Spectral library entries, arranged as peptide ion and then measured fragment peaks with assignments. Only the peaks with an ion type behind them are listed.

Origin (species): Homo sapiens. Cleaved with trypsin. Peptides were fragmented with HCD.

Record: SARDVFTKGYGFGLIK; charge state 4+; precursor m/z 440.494
120.081(100)[F immonium] 129.102(47)[y1-H2O] 130.086(17)[y1-NH3] 131.081(8)[a2] 136.076(26)[Y immonium] 143.118(8)[internal GL-CO]
147.113(27)[y1] 171.113(3)[internal GL] 215.605(9)[b4++] 230.150(4)[internal TK] 242.186(3)[y2-H2O] 260.197(25)[y2]
315.178(3)[b3] 318.180(3)[internal FGL] 373.282(3)[y3] 406.208(4)[internal KGYG] 430.205(24)[b4] 430.301(29)[y4]
472.749(7)[b9-H2O++] 481.752(4)[b9++] 491.790(7)[y9++] 501.277(9)[a5] 529.272(21)[b5] 542.313(4)[y10++]
582.791(5)[b11-H2O++] 591.796(4)[b11++] 615.847(4)[y11++] 634.386(5)[y6] 648.348(3)[a6] 676.341(10)[b6]
741.383(3)[b14-H2O++] 759.375(6)[b7-H2O] 777.391(7)[b7] 797.444(3)[y7] 854.476(19)[y8] 982.563(3)[y9]
Match probability: 99%

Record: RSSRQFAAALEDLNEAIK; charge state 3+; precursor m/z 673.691
102.055(15)[E immonium] 120.081(12)[F immonium] 129.102(38)[y1-H2O] 130.086(26)[y1-NH3] 147.113(50)[y1] 226.081(4)[internal NE-H2O]
242.186(4)[y2-H2O] 244.093(9)[internal NE] 244.138(3)[b2] 260.197(25)[y2] 331.233(14)[y3] 444.229(3)[b8-NH3++]
460.277(4)[y4] 488.259(9)[b9++] 544.801(12)[b10++] 609.322(19)[b11++] 657.835(4)[b12-H2O++] 658.322(6)[b12-NH3++]
666.836(100)[b12++] 667.690(4)[prec-H2O+++] 668.019(18)[prec-NH3+++] 687.404(10)[y6] 723.378(41)[b13++] 771.890(3)[b14-NH3++]
772.386(4)[b14-NH3++ iso1] 780.399(50)[b14++] 802.437(5)[y7] 816.409(4)[b7-NH3] 836.400(6)[b15-NH3++] 844.919(70)[b15++]
871.933(4)[b16-NH3++] 872.432(4)[b16-NH3++ iso1] 880.439(87)[b16++] 922.983(17)[y17-H2O++] 931.475(5)[y8] 936.980(24)[b17++]
958.482(4)[b9-NH3] 1044.566(3)[y9]
Match probability: 99%